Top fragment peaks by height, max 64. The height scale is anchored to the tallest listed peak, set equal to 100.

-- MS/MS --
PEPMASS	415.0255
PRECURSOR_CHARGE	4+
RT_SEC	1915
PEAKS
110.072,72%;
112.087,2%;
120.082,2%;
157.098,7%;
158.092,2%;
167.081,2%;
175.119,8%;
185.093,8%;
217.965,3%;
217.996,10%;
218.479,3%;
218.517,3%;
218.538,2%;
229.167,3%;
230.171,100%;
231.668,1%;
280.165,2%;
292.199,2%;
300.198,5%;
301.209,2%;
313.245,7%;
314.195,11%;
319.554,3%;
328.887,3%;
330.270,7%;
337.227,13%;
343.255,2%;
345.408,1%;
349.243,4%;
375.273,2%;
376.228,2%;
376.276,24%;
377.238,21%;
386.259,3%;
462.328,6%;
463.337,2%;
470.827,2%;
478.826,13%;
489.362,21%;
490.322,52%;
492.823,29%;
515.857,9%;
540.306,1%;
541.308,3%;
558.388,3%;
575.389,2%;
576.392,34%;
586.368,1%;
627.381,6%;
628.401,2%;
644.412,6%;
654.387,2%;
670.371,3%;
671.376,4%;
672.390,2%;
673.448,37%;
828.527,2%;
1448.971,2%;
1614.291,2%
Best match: [+229.1629]-FIHK[+229.1629]PSLK[+229.1629]
Probability correct: 0.99
Molecular formula: C71[13C]12H136N15[15N]3O16; Calculated monoisotopic mass: 1656.0695 Da; Precursor mass error: +2.0 ppm; Intensity explained: 79%; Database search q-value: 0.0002; Source protein: Alpha-1,3/1,6-mannosyltransferase ALG2 (Alg2, A6KJG8); Protein positions: 376-383; Species: Rattus norvegicus; Stretches of unproven order: none
Assignments: [(110.072, "imm(H)"), (120.082, "imm(F)"), (157.098, "internal PS-CO"), (167.081, "internal PS-H2O"), (185.093, "internal PS"), (230.171, "cleaved tag"), (314.195, "b3++"), (328.887, "b4+++"), (337.227, "y4++"), (349.243, "a1"), (376.276, "y1"), (377.238, "b1"), (462.328, "a2"), (489.362, "y2"), (490.322, "b2"), (492.823, "b4++"), (515.857, "y5++"), (558.388, "y3-H2O"), (575.389, "y6-H2O++"), (576.392, "y3"), (627.381, "b3"), (673.448, "y4")]

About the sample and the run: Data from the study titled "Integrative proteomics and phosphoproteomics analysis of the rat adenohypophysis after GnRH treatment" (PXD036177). The sample was obtained from Rattus norvegicus. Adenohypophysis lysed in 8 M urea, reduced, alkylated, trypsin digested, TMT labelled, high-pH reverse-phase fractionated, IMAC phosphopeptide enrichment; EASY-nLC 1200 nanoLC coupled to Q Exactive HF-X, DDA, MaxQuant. Conditions of this sample: material: adenohypophysis; multiplexed conditions: negative control and GnRH (gonadorelin) treated. Protease used: trypsin. Fragmentation used: HCD.